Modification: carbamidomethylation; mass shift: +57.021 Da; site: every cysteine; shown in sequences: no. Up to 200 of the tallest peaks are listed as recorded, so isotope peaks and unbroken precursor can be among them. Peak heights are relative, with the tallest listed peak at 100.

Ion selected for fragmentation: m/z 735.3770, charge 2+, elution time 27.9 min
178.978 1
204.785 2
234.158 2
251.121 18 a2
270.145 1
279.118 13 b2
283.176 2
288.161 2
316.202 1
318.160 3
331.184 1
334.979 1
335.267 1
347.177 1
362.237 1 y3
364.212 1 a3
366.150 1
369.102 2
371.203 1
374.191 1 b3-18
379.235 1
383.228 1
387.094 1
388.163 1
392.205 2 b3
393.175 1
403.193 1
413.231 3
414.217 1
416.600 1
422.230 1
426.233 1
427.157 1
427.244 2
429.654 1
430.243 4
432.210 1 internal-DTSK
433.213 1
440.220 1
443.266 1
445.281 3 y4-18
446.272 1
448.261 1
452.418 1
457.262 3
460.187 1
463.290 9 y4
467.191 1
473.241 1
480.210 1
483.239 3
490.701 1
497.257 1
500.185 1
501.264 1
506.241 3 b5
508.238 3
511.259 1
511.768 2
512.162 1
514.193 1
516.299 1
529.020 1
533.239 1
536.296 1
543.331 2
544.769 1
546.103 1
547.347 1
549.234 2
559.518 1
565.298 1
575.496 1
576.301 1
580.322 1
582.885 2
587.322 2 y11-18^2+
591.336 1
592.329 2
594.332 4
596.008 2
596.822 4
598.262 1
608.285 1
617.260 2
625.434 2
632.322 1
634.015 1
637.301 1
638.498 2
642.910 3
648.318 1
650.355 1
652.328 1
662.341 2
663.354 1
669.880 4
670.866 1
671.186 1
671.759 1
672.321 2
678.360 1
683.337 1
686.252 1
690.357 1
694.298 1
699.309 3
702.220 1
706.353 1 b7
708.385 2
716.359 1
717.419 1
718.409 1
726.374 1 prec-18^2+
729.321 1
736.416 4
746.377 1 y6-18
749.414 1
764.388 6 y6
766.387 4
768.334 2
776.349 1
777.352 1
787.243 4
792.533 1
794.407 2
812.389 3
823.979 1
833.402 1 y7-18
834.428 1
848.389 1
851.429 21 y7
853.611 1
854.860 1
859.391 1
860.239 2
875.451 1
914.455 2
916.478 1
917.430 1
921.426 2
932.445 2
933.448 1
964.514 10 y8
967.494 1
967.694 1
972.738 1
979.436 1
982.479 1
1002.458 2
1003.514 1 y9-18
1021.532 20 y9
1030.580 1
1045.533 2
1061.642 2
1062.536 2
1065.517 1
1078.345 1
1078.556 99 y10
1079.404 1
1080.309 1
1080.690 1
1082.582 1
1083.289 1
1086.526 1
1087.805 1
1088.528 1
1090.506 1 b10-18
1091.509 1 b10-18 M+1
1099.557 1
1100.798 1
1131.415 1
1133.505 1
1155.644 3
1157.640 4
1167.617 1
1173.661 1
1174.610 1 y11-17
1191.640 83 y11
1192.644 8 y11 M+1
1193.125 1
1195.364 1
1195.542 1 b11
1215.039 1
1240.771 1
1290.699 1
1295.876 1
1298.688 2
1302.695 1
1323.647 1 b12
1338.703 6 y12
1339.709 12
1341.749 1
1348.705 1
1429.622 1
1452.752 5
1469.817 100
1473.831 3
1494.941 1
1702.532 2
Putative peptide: MFIGGLSWDTSKK
Probability correct: 99%
Modified residues: none | Precursor mass error: +0.7 ppm | Explained intensity: 49% | Bonds covered: 11 of 12 | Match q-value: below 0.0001 | Protein match: Heterogeneous nuclear ribonucleoprotein D-like (HNRNPDL, O14979) | Position in protein: 150-162 | Precursor neutral mass: 1468.739 Da | Stretches of unproven order: W8-D9

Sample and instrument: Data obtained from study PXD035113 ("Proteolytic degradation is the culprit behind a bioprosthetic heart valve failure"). Organism(s): Homo sapiens. The study asks which factors drive structural valve deterioration of bioprosthetic heart valves fixed with ethylene glycol diglycidyl ether (EGDE) instead of glutaraldehyde. Proteomes of EGDE-treated bioprosthetic valves explanted because of structural valve deterioration were compared with native aortic valves excised for calcific aortic valve disease. Leaflet tissue homogenised in T-PER with protease inhibitors, acetone precipitation, urea, DTT/iodoacetamide, trypsin digestion, C18 ZipTip desalting; nanoUHPLC C18 (Bruker Fifteen column), timsTOF Pro DDA-PASEF, positive mode. Proteolytic enzyme: trypsin.